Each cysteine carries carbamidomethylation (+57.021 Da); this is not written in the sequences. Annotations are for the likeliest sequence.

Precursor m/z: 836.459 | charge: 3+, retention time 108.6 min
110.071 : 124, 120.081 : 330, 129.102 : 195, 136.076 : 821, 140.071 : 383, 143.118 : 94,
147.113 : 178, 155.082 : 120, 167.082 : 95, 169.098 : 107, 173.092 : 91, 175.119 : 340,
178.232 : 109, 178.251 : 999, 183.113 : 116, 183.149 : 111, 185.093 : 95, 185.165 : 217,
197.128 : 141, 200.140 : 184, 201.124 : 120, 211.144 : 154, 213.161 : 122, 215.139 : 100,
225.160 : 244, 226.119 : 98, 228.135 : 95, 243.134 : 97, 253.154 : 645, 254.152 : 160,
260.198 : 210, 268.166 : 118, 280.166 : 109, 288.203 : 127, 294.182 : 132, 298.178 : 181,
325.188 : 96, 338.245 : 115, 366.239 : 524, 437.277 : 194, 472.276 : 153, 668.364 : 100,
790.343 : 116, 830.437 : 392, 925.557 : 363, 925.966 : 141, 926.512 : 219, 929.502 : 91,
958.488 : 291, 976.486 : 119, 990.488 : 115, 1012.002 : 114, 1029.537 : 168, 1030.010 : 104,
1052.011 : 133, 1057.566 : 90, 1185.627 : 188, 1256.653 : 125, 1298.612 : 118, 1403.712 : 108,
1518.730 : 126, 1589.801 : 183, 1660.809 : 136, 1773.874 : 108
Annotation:
175.119	y1 +R
830.437	y8
958.488	y9 +Q
1185.627	y11 +NL
1256.653	y12 +A
1403.712	y13 +F
1518.730	y14 +D
1589.801	y15 +A
1660.809	y16 +A
140.071	b1 +(ac)-P
253.154	b2 +I
366.239	b3 +I
437.277	b4 +A
225.160	a2
338.245	a3
280.166	internal PSL-H2O
298.178	internal PSL
120.081	immonium F
Best hit: (ac)-PIIAPSLLAADFANLQGEVEAVAR
Assignment confidence: 0.99
Modified residues: acetylation on the N-terminus
Formula: C113H183N29O35
Theoretical neutral mass: 2506.3431 Da
Explained intensity: 38%
Backbone bonds with an ion: 13 of 23
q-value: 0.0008
Source protein: Ribulose-phosphate 3-epimerase (rpe, Q2RK08)
Residues: 2-25
Taxon: Moorella thermoacetica

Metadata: Source organism: Moorella thermoacetica ATCC 39073. Sample conditions: strain: ATCC 39073. Proteins were cut into peptides with trypsin. The peptide ions were fragmented by HCD; the mass spectrometer was Orbitrap Fusion Lumos.